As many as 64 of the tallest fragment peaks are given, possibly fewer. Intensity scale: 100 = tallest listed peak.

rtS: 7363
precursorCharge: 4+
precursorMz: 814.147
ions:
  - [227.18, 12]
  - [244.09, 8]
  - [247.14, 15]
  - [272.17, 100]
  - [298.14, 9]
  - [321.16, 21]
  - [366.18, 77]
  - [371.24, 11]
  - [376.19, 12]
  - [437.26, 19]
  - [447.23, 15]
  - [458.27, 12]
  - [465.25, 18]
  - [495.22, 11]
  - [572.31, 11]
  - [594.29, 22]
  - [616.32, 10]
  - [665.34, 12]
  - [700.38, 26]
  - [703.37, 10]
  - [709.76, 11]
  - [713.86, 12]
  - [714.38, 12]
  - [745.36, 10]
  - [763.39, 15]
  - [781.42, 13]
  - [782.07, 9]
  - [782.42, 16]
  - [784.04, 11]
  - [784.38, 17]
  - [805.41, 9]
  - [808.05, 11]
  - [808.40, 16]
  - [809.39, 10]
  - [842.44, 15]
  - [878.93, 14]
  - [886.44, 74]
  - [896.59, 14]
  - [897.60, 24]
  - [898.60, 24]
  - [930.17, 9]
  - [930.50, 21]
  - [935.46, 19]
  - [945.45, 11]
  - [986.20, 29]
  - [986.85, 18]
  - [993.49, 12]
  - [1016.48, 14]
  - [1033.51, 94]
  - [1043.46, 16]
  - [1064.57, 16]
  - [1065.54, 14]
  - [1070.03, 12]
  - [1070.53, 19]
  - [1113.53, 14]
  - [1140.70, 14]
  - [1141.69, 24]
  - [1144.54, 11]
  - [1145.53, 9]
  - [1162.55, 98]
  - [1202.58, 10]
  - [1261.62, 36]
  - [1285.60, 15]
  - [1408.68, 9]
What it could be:
1) TGLGTHTIPDYEVLSNEPHETMPIAAFGQK | 0.60
2) something else | 0.40
Precursor neutral mass: 3252.559 Da
Assigned peaks:
| m/z | ion |
|---|---|
| 665.34 | y12++ |
| 713.86 | y13++ |
| 878.93 | y16++ |
| 935.46 | y17++ |
| 781.42 | b8 |
| 993.49 | b10 |
| 1285.60 | b12 |

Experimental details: Species listed for the study: Homo sapiens and Mus musculus. The protein sample was treated with trypsin for digestion. The data come from Q Exactive.